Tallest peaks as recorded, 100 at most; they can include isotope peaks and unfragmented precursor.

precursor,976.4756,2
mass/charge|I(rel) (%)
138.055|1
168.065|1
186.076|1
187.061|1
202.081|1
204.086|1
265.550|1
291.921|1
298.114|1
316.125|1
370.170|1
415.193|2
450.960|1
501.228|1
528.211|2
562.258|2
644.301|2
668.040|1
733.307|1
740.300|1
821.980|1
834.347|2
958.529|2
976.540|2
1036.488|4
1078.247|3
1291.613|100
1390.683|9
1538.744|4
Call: NSNVFVPGTPNYEASVEK (60%)
Marked peaks: 202.081: b2, 298.114: b3-H2O, 316.125: b3, 370.170: internal GTPN, 415.193: b4, 562.258: b5, 644.301: b6-NH3, 1036.488: y9, 1291.613: y12, 1390.683: y13

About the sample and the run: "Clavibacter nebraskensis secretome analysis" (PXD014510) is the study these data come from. Taxon: Clavibacter nebraskensis NCPPB 2581. Secretomes of a highly aggressive and a weakly aggressive Clavibacter nebraskensis strain were compared after growth in host (corn) and non-host (tomato) xylem sap. The design crosses two strains with two xylem sap media, with biological replicates, analysed by bottom-up proteomics. Experimental condition: material: bacterial secretome; strain: DOAB232 (weakly aggressive); medium: tomato xylem sap (non-host). The digesting enzyme was trypsin. Data acquired on Q Exactive.